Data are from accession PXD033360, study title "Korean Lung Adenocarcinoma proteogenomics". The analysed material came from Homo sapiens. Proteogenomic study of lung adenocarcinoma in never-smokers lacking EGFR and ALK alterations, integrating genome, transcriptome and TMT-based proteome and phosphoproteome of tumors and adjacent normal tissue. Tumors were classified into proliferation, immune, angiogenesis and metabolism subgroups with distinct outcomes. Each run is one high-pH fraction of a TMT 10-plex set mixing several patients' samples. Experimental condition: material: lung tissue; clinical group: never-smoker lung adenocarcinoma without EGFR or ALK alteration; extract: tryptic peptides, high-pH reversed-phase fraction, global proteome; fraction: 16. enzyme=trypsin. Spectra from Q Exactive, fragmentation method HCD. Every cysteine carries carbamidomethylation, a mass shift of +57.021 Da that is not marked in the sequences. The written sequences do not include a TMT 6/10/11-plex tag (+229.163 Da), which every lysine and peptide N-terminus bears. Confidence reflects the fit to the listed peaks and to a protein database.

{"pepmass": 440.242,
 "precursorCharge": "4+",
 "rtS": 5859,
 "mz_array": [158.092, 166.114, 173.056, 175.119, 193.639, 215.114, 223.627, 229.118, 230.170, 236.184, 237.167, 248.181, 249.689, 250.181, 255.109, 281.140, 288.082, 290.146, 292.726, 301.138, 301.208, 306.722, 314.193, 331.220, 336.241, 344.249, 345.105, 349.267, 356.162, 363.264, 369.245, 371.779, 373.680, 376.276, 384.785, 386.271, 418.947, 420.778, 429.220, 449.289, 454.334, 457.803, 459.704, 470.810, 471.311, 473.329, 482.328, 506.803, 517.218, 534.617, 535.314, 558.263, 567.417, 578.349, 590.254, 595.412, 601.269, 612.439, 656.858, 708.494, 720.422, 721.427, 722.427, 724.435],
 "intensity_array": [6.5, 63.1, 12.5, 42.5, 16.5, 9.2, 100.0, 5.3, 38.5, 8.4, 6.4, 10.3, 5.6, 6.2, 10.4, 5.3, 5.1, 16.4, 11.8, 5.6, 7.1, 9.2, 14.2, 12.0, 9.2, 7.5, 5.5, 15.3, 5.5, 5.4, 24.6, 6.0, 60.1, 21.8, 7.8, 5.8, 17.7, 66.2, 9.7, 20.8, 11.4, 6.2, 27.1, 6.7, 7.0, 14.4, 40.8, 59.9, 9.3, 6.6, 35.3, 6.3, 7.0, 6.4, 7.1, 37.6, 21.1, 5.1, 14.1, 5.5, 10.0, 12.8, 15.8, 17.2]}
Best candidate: RLLIDGDGAGDDRR
Probability correct: 99%
Could also be: -
PTMs: only the fixed ones
Formula: C69[13C]4H125N24[15N]O25
Matched intensity: 70%
Bond coverage: 12 of 13
Species: Homo sapiens
Observed mass: 1756.939 Da
What each peak is: 158.092 is y1-NH3 | 166.114 is y2(2+) | 173.056 is int DG | 175.119 is y1 | 193.639 is b1(2+) | 215.114 is y3-NH3(2+) | 223.627 is y3(2+) | 229.118 is int ID | 230.170 is tag ion | 250.181 is b2(2+) | 281.140 is y4(2+) | 288.082 is int DGD | 301.138 is y5-NH3(2+) | 306.722 is b3(2+) | 314.193 is y2-NH3 | 331.220 is y2 | 345.105 is int DGDG | 363.264 is b4(2+) | 373.680 is y7(2+) | 386.271 is b1 | 420.778 is b5(2+) | 429.220 is y3-NH3 | 449.289 is b6(2+) | 459.704 is y9(2+) | 482.328 is b2-NH3 | 506.803 is b7(2+) | 517.218 is y10(2+) | 535.314 is b8(2+) | 595.412 is b3-NH3 | 601.269 is y5-NH3 | 612.439 is b3 | 656.858 is b11(2+) | 708.494 is b4-NH3